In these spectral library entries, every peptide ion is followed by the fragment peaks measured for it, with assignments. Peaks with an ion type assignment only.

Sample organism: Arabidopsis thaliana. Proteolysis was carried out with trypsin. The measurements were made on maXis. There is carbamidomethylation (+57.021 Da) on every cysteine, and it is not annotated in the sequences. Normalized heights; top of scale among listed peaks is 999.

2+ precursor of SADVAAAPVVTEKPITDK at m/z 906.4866
274.103 64 b(3)+
345.176 73 y(3)-H2O+
355.161 37 b(4)-H2O+
373.173 97 b(4)+
426.201 83 b(5)-H2O+
444.208 168 b(5)+
497.236 198 b(6)-H2O+
515.245 312 b(6)+
558.289 71 a(7)+
568.272 281 b(7)-H2O+
573.325 147 y(5)+
586.283 673 b(7)+
613.853 100 y(11)++
649.372 99 y(12)++
684.890 121 y(13)++
701.416 88 y(6)+
769.944 69 y(15)++
881.479 37 b(10)+
931.513 127 y(8)+
1030.571 41 y(9)+
1226.698 999 y(11)+
1297.737 251 y(12)+
1368.780 46 y(13)+
1369.774 68 y(13)+ isotope
ID confidence: 0.90

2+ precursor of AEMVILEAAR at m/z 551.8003
201.087 21 b(2)+
203.120 42 int. MV-CO
229.128 37 y(2)-NH3+
231.116 42 int. MV
243.132 18 int. LE
300.165 59 y(3)-NH3+
304.134 19 a(3)+
314.172 69 int. LEA
317.193 245 y(3)+
332.125 169 b(3)+
342.150 21 int. EMV-H2O
344.201 25 int. MVI
356.215 69 int. ILE
360.155 21 int. EMV
385.209 41 int. LEAA
403.201 65 a(4)+
427.255 19 int. ILEA
428.225 20 y(4)-H2O+
429.211 57 y(4)-NH3+
431.194 58 b(4)+
446.236 264 y(4)+
542.293 42 y(5)-NH3+
559.319 600 y(5)+
655.371 62 y(6)-NH3+
672.404 999 y(6)+
771.472 453 y(7)+
902.511 365 y(8)+
ID confidence: 0.99

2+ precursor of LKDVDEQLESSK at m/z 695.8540
244.130 80 int. KD
343.199 92 int. KDV
357.210 211 b(3)+
450.217 107 y(4)+
563.303 106 y(5)+
571.302 137 b(5)+
639.317 398 y(11)++
691.370 152 y(6)+
820.404 291 y(7)+
828.408 116 b(7)+
935.430 414 y(8)+
1034.508 138 y(9)+
1149.524 999 y(10)+
1157.563 84 b(10)+
ID confidence: 0.99